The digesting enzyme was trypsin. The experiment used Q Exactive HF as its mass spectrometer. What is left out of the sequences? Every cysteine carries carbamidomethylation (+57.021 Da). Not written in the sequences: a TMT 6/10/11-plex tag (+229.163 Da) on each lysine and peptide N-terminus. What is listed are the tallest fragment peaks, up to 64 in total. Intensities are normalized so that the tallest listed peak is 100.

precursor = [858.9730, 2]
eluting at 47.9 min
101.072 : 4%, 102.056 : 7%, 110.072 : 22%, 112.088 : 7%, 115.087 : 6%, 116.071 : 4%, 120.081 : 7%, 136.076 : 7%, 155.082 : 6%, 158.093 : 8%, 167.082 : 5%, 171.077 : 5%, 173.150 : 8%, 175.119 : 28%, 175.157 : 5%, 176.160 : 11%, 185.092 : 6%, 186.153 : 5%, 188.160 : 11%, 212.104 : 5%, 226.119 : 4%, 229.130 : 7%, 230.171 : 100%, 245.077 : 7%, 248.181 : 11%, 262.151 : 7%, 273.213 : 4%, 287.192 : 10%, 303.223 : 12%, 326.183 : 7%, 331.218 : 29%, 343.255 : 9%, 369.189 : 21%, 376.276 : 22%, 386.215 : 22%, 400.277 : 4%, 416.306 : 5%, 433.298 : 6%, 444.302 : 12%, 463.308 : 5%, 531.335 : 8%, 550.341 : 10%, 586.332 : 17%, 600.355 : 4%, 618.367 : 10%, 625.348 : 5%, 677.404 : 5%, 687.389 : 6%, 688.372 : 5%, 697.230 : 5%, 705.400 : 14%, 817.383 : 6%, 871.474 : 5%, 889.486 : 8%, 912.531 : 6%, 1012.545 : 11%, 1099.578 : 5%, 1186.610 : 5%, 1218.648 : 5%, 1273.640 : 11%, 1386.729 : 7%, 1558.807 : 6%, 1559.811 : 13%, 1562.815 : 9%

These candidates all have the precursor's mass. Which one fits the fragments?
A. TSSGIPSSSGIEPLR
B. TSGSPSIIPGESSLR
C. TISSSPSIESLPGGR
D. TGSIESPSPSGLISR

C
The b and y ion matches total 4 for A, 3 for B, 15 for C and 4 for D.

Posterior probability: 99%
Peak identities: {"102.06": "imm. E", "112.09": "imm. R-NH3", "158.09": "y1-NH3", "175.12": "y1", "212.10": "int. PGG", "230.17": "tag ion", "303.22": "a1", "331.22": "b1", "369.19": "y4-NH3", "386.22": "y4", "416.31": "a2", "444.30": "b2", "531.34": "b3", "586.33": "y6", "600.36": "b4-H2O", "618.37": "b4", "677.40": "a5", "687.39": "b5-H2O", "705.40": "b5", "871.47": "b7-H2O", "889.49": "b7", "1012.55": "y10", "1099.58": "y11", "1186.61": "y12", "1218.65": "b10", "1273.64": "y13", "1386.73": "y14"}